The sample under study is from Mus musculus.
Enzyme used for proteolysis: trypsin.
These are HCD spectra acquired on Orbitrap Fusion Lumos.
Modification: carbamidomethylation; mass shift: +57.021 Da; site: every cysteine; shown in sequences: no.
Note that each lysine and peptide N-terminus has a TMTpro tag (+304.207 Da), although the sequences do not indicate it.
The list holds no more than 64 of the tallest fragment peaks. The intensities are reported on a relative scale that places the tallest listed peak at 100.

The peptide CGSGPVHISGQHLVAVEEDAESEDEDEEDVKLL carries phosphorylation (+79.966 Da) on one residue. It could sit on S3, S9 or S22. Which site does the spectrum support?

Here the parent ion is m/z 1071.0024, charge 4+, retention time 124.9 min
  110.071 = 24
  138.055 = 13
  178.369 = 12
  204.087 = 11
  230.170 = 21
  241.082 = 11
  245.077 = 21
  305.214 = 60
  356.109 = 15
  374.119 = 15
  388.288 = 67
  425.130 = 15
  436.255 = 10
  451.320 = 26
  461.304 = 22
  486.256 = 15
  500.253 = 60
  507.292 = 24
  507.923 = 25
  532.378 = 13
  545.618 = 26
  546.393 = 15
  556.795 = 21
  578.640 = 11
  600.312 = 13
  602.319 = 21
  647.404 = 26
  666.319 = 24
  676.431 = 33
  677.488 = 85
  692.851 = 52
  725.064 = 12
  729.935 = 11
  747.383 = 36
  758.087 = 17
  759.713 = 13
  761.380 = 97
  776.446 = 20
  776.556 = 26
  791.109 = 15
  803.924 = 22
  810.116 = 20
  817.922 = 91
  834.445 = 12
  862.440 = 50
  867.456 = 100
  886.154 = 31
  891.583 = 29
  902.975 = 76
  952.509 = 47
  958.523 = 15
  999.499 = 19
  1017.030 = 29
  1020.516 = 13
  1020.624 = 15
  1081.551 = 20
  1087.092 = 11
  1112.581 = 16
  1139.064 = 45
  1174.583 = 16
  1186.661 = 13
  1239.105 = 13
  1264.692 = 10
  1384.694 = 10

Modified at S22: CGSGPVHISGQHLVAVEEDAES(+79.97)EDEDEEDVKLL. The signal assigned to b12++ at 761.380, b13++ at 817.922 and b14++ at 867.456 is compatible with S22 and not with S9. The evidence from b12++ at 761.380, b13++ at 817.922 and b14++ at 867.456 fits S22 and not S3.

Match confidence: almost certain, 99%
Peak assignments: 677.488: y3+, 776.556: y4+, 891.583: y5+, 1020.624: y6+, 1264.692: y8+, 666.319: b4+, 862.440: b6+, 999.499: b7+, 500.253: b7++, 1112.581: b8+, 556.795: b8++, 600.312: b9++, 1384.694: b11+, 692.851: b11++, 761.380: b12++, 507.923: b12+++, 817.922: b13++, 545.618: b13+++, 867.456: b14++, 578.640: b14+++, 902.975: b15++, 602.319: b15+++, 952.509: b16++, 1017.030: b17++, 1081.551: b18++, 1139.064: b19++, 759.713: b19+++, 1174.583: b20++, 1239.105: b21++, 834.445: a6+, 245.077: internal-ED, 356.109: internal-EED-H2O, 374.119: internal-EED, 532.378: internal-VK, 546.393: internal-KL, 647.404: internal-DVK, 776.446: internal-EDVK, 110.071: immonium H, 305.214: intact tag